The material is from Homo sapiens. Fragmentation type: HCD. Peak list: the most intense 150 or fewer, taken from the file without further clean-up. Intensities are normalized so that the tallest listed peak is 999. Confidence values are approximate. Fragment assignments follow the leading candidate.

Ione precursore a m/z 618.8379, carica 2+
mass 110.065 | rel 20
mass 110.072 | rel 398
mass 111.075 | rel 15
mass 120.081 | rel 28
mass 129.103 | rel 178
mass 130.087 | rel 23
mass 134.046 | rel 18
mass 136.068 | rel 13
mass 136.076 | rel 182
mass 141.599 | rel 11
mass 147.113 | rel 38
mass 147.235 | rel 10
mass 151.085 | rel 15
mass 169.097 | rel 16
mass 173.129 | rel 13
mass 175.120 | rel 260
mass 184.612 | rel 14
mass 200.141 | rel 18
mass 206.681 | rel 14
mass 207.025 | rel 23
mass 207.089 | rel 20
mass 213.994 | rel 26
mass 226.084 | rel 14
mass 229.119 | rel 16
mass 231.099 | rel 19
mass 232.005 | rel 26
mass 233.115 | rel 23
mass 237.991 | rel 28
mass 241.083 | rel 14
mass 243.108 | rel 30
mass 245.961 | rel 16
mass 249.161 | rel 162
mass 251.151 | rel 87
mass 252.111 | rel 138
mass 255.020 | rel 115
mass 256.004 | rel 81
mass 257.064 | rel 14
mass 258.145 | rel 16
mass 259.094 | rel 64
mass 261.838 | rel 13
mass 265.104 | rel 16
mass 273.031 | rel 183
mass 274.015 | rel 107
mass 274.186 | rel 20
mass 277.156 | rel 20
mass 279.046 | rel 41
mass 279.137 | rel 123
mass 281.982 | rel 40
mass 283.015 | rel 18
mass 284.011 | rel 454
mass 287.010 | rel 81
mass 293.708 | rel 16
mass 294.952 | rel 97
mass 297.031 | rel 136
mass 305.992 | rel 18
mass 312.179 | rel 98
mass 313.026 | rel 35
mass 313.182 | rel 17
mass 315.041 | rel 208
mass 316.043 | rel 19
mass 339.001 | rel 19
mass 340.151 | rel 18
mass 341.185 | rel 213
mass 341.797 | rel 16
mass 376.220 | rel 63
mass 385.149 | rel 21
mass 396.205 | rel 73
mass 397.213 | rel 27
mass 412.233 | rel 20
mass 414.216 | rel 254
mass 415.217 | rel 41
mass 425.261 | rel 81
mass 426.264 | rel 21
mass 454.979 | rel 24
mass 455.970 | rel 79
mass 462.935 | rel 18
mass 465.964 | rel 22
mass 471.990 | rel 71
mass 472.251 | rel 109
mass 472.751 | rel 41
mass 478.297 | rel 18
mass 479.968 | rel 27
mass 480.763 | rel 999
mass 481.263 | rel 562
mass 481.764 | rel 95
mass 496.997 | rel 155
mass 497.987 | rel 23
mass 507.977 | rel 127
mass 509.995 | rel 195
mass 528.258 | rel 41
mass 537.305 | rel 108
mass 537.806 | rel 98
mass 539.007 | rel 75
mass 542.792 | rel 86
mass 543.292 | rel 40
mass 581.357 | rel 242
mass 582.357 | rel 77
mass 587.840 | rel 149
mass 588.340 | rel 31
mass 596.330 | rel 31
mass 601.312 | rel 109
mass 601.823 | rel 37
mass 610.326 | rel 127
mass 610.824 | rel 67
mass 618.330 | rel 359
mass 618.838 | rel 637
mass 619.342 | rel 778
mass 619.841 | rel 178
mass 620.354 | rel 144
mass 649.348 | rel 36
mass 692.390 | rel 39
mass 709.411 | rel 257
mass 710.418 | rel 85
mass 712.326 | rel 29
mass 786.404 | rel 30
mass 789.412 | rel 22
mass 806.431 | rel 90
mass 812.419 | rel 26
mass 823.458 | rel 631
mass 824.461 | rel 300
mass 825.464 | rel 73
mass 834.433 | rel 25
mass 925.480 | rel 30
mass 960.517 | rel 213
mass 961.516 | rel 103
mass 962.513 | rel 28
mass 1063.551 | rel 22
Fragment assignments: 175.120 [y1 +R], 312.179 [y2 +H], 425.261 [y3 +I], 581.357 [y5 +GV], 709.411 [y6 +Q], 823.458 [y7 +N], 412.233 [y7(2+)], 960.517 [y8 +H], 480.763 [y8(2+)], 537.305 [y9(2+) +L], 277.156 [b2 +YL], 414.216 [b3 +H], 528.258 [b4 +N], 692.390 [y6-17], 806.431 [y7-17], 472.251 [y8-17(2+)], 396.205 [b3-18], 249.161 [a2], 610.326 [parent-17(2+)], 618.838 [parent(2+)], 243.108 [NQ internal], 251.151 [LH internal], 252.111 [HN internal], 110.072 [imm(H)], 136.076 [imm(Y)], 111.075 [imm(H) iso1], 313.182 [y2 iso1], 397.213 [b3-18 iso1], 415.217 [b3 iso1], 426.264 [y3 iso1], 472.751 [y8-17(2+) iso1], 481.263 [y8(2+) iso1], 481.764 [y8(2+) iso2], 537.806 [y9(2+) iso1], 582.357 [y5 iso1], 610.824 [parent-17(2+) iso1], 619.342 [parent(2+) iso1], 619.841 [parent(2+) iso2], 710.418 [y6 iso1], 824.461 [y7 iso1], 825.464 [y7 iso2], 961.516 [y8 iso1], 962.513 [y8 iso2]
Interpretation: YLHNQGVIHR [high]
Mods: none; Elemental formula: C55H85N19O14; Theoretical neutral mass: 1235.6523 Da; From protein: Serine/threonine-protein kinase PAK 5 (PAK5, Q9P286); Residues: 558-567; Organism: Homo sapiens; Precursor neutral mass: 1235.661 Da